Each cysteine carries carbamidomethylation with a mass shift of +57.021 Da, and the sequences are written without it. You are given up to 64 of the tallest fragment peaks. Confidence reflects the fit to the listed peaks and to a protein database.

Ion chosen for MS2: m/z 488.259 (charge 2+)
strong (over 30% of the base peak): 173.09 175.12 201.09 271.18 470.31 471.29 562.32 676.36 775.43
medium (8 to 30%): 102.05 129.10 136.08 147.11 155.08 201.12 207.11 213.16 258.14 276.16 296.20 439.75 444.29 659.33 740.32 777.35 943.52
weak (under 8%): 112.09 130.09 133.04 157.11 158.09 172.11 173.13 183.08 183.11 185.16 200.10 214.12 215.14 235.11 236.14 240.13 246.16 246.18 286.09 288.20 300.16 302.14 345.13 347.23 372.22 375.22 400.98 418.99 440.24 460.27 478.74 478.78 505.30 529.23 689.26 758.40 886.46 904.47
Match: AEVNGGTTVK
Estimated confidence: very high
Monoisotopic mass: 974.5033 Da
Matched intensity: 53%
Backbone bonds with an ion: 8 of 9
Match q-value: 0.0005
Source protein: Large ribosomal subunit protein uL22c (rpl22, Q3C1L5)
Precursor neutral mass: 974.503 Da
Stretches of unproven order: G6-T7
Assigned peaks: 201.09 b(2), 676.36 y(7), 775.43 y(8), 173.09 a(2), 562.32 y(6), 147.11 y(1), 129.10 y(1)-H2O, 102.05 immonium E, 659.33 y(7)-NH3, 201.12 int. TV, 183.08 b(2)-H2O, 183.11 int. TV-H2O, 214.12 int. VN, 130.09 y(1)-NH3, 246.18 y(2), 347.23 y(3), 173.13 int. TV-CO, 300.16 b(3), 505.30 y(5), 886.46 y(9)-H2O, 758.40 y(8)-NH3, 904.47 y(9)

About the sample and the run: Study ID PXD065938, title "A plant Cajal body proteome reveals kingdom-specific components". The material is from Nicotiana benthamiana. Experimental condition: material: leaf nuclear fractions and isolated Cajal bodies; extract: fluorescence-activated sorted nuclei and particles, crosslink reversed; method: label-free, Orbitrap Exploris 480, top20 HCD; pooled peak list. Proteolysis was carried out with trypsin. Note that fragments of known charge are reported as if singly charged.